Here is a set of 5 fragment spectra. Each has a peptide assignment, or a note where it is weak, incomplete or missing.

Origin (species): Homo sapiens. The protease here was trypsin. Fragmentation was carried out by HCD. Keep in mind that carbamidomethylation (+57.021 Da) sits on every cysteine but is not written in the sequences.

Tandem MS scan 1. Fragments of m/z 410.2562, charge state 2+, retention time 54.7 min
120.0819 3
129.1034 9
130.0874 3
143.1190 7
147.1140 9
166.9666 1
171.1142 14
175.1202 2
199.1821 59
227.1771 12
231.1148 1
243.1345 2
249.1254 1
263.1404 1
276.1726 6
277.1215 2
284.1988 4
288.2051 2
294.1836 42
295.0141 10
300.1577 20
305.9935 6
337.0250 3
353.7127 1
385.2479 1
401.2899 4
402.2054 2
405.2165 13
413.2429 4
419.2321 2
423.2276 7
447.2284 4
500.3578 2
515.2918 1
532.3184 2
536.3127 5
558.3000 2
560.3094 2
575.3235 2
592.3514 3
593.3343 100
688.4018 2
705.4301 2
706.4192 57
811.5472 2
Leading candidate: ILGLQ(deam)FK
Confidence: 0.99
Molecular formula: C40H66N8O10; Mass error: +9.3 ppm; Share of listed intensity explained: 88%; Cleavages seen: 6 of 6
Fragment assignments:
  120.0819 immonium F
  129.1034 y1-H2O
  130.0874 y1-NH3
  143.1190 int. LG-CO
  147.1140 y1
  171.1142 int. LG
  199.1821 a2
  227.1771 b2
  243.1345 int. LQ(deam)
  249.1254 int. Q(deam)F-CO
  276.1726 y2-H2O
  277.1215 int. Q(deam)F
  284.1988 b3
  294.1836 y2
  300.1577 int. GLQ(deam)
  353.7127 y6++
  405.2165 y3-H2O
  413.2429 int. LGLQ(deam)
  423.2276 y3
  447.2284 int. GLQ(deam)F
  536.3127 y4
  593.3343 y5
  706.4192 y6

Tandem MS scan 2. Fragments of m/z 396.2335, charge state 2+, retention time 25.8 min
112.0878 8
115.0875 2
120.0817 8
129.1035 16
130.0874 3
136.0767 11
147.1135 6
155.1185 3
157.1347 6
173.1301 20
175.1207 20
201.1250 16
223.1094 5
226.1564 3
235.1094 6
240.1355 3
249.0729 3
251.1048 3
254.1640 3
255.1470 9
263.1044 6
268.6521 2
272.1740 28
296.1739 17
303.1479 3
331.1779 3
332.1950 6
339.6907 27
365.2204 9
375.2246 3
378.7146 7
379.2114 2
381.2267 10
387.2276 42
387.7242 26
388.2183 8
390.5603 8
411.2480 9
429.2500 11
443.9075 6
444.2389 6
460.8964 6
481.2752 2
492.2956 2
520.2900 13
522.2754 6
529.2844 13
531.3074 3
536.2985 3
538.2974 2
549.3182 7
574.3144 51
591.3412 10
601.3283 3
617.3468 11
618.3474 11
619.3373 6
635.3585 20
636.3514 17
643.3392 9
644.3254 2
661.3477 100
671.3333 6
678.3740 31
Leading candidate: LSYRPR
Confidence: 0.70
Fragment assignments:
  112.0878 immonium R-NH3
  136.0767 immonium Y
  173.1301 a2
  175.1207 y1
  201.1250 b2
  223.1094 int. SY-CO
  251.1048 int. SY
  254.1640 y2-H2O
  255.1470 y2-NH3
  272.1740 y2
  296.1739 y4++
  331.1779 y5-NH3++
  339.6907 y5++
  387.2276 p-H2O++
  387.7242 p-NH3++
  411.2480 y3-NH3
  492.2956 a4
  520.2900 b4
  574.3144 y4-NH3
  591.3412 y4
  617.3468 b5
  661.3477 y5-NH3
  678.3740 y5

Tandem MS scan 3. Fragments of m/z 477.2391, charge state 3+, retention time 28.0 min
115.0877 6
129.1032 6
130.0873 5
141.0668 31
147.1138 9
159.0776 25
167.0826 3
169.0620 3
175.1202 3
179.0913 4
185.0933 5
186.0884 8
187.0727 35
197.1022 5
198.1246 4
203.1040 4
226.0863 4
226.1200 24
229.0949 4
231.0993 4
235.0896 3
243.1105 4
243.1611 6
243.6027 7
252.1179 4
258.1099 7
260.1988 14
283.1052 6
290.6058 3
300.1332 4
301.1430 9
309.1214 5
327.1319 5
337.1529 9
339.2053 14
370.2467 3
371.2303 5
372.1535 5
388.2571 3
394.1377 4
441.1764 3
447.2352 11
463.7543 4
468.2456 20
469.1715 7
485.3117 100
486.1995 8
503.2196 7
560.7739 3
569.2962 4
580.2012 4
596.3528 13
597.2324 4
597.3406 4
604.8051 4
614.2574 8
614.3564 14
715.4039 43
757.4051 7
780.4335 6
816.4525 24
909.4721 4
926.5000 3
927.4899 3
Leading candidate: ADANNQTTEPQLK
Confidence: 0.99
Molecular formula: C58H96N18O24; Mass error: +7.7 ppm; Share of listed intensity explained: 71%; Cleavages seen: 11 of 12
Fragment assignments:
  129.1032 y1-H2O
  130.0873 y1-NH3
  147.1138 y1
  159.0776 a2
  169.0620 b2-H2O
  185.0933 int. TT-H2O
  186.0884 int. AN
  187.0727 b2
  198.1246 int. PQ-CO
  203.1040 int. TT
  226.1200 int. PQ
  229.0949 int. NN
  231.0993 int. TE
  243.1105 int. NQ
  243.1611 y4++
  258.1099 b3
  260.1988 y2
  300.1332 int. ANN
  339.2053 int. PQL
  370.2467 y3-H2O
  371.2303 y3-NH3
  372.1535 b4
  388.2571 y3
  463.7543 y8-H2O++
  468.2456 int. EPQL
  469.1715 b5-NH3
  485.3117 y4
  486.1995 b5
  597.2324 b6-NH3
  614.2574 b6
  614.3564 y5
  715.4039 y6
  816.4525 y7
  926.5000 y8-H2O
  927.4899 y8-NH3

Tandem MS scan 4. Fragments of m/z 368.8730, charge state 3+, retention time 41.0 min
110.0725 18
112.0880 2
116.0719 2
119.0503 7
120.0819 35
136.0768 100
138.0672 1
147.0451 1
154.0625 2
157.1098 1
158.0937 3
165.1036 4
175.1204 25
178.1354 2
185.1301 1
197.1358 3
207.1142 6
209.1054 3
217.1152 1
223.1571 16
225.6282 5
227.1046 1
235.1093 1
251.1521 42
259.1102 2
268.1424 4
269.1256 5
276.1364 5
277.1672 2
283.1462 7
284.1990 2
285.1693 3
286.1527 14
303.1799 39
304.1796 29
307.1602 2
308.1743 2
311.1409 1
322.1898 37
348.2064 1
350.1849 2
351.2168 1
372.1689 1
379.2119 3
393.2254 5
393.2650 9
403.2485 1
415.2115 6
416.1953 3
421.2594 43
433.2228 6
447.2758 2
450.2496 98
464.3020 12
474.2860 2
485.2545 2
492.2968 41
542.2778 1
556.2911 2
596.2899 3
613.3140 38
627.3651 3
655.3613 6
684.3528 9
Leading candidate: HLAVAYFQR
Confidence: 0.99
Molecular formula: C52H77N15O12; Mass error: +8.6 ppm; Share of listed intensity explained: 90%; Cleavages seen: 7 of 8
Fragment assignments:
  110.0725 immonium H
  112.0880 immonium R-NH3
  120.0819 immonium F
  136.0768 immonium Y
  157.1098 y1-H2O
  158.0937 y1-NH3
  175.1204 y1
  185.1301 int. LA
  207.1142 int. AY-CO
  217.1152 y3-NH3++
  223.1571 a2
  225.6282 y3++
  235.1093 int. AY
  251.1521 b2
  276.1364 int. FQ
  283.1462 int. YF-CO
  284.1990 int. LAV
  285.1693 y2-H2O
  286.1527 y2-NH3
  303.1799 y2
  304.1796 b3-H2O
  307.1602 y4++
  311.1409 int. YF
  322.1898 b3
  393.2650 a4
  403.2485 b4-H2O
  421.2594 b4
  433.2228 y3-NH3
  450.2496 y3
  464.3020 a5
  474.2860 b5-H2O
  492.2968 b5
  596.2899 y4-NH3
  613.3140 y4
  627.3651 a6
  655.3613 b6
  684.3528 y5

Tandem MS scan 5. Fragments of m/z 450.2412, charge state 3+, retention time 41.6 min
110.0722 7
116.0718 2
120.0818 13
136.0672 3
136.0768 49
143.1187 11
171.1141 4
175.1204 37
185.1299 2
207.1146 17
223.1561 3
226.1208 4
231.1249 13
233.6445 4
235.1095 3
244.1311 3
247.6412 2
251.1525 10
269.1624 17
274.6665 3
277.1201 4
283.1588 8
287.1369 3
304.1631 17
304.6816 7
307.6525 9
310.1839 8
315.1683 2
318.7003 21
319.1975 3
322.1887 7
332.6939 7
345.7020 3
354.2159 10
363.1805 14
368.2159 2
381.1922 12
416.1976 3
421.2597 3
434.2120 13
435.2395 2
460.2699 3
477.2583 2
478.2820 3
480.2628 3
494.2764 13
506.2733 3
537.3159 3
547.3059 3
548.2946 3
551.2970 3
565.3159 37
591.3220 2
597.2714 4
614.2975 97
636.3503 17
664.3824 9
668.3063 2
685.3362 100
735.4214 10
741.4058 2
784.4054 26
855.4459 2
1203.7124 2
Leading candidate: DKHLAVAYFQ(deam)R
Confidence: 0.99
Molecular formula: C62H93N17O17; Mass error: +6.1 ppm; Share of listed intensity explained: 78%; Cleavages seen: 9 of 10
Fragment assignments:
  110.0722 immonium H
  120.0818 immonium F
  136.0768 immonium Y
  143.1187 int. AV-CO
  171.1141 int. AV
  175.1204 y1
  185.1299 int. LA
  207.1146 int. AY-CO
  223.1561 int. HL-CO
  226.1208 y3++
  235.1095 int. AY
  244.1311 b2
  247.6412 b4++
  251.1525 int. HL
  277.1201 int. FQ(deam)
  283.1588 b5++
  287.1369 y2-NH3
  304.1631 y2
  307.6525 y4++
  322.1887 int. HLA
  332.6939 b6++
  363.1805 b3-H2O
  368.2159 b7++
  381.1922 b3
  421.2597 int. HLAV
  494.2764 b4
  537.3159 a5
  547.3059 b5-H2O
  565.3159 b5
  597.2714 y4-NH3
  614.2975 y4
  664.3824 b6
  668.3063 y5-NH3
  685.3362 y5
  735.4214 b7
  784.4054 y6
  855.4459 y7